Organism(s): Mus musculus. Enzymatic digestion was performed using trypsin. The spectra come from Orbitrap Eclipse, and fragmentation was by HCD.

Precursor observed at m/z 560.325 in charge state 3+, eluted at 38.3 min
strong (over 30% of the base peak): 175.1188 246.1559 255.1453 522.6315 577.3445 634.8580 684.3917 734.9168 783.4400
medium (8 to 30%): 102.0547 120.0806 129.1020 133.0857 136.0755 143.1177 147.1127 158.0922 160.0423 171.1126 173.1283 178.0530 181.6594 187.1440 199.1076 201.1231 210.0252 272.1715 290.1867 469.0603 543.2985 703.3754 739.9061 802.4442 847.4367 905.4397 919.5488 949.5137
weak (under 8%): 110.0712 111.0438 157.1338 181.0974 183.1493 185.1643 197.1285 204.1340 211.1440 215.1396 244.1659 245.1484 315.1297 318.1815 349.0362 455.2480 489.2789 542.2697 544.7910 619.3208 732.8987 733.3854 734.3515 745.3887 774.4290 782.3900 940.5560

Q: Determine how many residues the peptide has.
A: Length: 17 residues.

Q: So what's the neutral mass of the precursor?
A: Neutral mass: 1677.953 Da; formula: (m/z − 1.00728) × 3.

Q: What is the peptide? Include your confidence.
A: IPTVDGRPGLALGTGVR
Estimated confidence: confident, 99%
Close rivals: none found

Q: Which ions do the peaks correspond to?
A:
m/z 175.1188: y1
m/z 489.2789: y5
m/z 940.5560: y10
m/z 577.3445: y12^2
m/z 634.8580: y13^2
m/z 684.3917: y14^2
m/z 734.9168: y15^2
m/z 783.4400: y16^2
m/z 522.6315: y16^3
m/z 211.1440: b2
m/z 158.0922: y1-NH3
m/z 774.4290: y16-H2O^2
m/z 183.1493: a2